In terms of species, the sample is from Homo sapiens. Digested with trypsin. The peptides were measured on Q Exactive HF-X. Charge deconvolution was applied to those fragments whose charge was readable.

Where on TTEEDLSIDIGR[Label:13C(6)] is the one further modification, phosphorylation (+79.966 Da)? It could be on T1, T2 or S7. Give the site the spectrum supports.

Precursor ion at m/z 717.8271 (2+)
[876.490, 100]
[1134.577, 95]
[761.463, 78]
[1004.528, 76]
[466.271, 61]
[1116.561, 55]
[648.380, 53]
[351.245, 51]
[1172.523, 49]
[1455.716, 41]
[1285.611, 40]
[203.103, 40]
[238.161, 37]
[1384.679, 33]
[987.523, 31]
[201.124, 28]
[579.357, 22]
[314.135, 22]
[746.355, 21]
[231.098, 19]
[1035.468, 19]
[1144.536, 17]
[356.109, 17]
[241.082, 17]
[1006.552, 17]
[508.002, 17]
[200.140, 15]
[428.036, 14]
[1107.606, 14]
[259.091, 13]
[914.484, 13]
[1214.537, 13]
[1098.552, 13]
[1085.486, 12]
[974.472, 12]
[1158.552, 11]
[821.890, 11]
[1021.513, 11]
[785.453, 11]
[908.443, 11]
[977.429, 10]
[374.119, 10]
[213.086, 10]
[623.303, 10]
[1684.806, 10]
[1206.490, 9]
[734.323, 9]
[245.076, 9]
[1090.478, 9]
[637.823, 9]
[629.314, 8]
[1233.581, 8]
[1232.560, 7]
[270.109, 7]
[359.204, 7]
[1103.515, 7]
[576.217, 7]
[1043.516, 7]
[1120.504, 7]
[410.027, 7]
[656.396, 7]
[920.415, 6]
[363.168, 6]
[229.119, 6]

It sits on S7: TTEEDLS[Phospho]IDIGR[Label:13C(6)]. The modification must be on S7, not on T2, to fit b2 at 203.103, y6 at 746.355 and y8 at 974.472. Localization to S7 is in line with b2 at 203.103, y6 at 746.355 and y8 at 974.472; localization to T1 is not.

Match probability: 0.99
Interpreted peaks: {"201.124": "int(DL-CO)", "203.103": "b2", "213.086": "int(TE-H2O)", "229.119": "int(DL)", "231.098": "int(TE)", "238.161": "y2", "241.082": "int(EE-H2O)", "245.076": "int(ED)", "259.091": "int(EE)", "314.135": "b3-H2O", "351.245": "y3", "356.109": "int(EED-H2O)", "374.119": "int(EED)", "466.271": "y4", "576.217": "b5", "579.357": "y5", "648.380": "y6-H3PO4", "746.355": "y6", "761.463": "y7-H3PO4", "876.490": "y8-H3PO4", "974.472": "y8", "1103.515": "y9", "1134.577": "y10-H3PO4", "1214.537": "y10-H2O", "1232.560": "y10"}